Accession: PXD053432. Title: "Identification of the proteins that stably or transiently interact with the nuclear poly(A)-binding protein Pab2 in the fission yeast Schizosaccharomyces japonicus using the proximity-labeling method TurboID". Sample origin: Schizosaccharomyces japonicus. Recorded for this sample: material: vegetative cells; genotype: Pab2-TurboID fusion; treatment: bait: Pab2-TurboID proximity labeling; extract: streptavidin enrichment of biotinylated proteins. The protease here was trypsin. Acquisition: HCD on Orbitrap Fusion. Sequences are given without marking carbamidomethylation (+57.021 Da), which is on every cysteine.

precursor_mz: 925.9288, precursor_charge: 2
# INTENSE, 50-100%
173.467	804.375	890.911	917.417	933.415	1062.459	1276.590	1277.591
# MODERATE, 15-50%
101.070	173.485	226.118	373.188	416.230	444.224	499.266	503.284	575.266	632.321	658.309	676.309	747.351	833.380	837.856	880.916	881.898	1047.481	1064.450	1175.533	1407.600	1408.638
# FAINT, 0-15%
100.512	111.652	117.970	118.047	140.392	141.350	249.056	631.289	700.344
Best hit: APQFMTIEEGDEGLGEK (confidence 99%)
Chemical formula: C79H123N19O30S
Precursor error: +1.4 ppm
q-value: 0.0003
Protein: Nucleosome assembly protein Nap1 (nap1, B6K249)
Residues: 37-53
Measured neutral mass: 1849.843 Da
Fragment ions: y10 at 1062.46, y12 M+1 at 1277.59, y8 at 804.38, y9 at 933.42, y12 at 1276.59, precursor-NH3^2+ at 917.42, y11 at 1175.53, b5 at 575.27, y15-NH3^2+ at 833.38, b4 at 444.22, y6 at 632.32, y5 at 503.28, int PQ at 226.12, b6-H2O at 658.31, a4 at 416.23, int PQF at 373.19, b6 at 676.31, immonium Q at 101.07, b9 at 1047.48, y7 at 747.35, y16-NH3^2+ at 881.90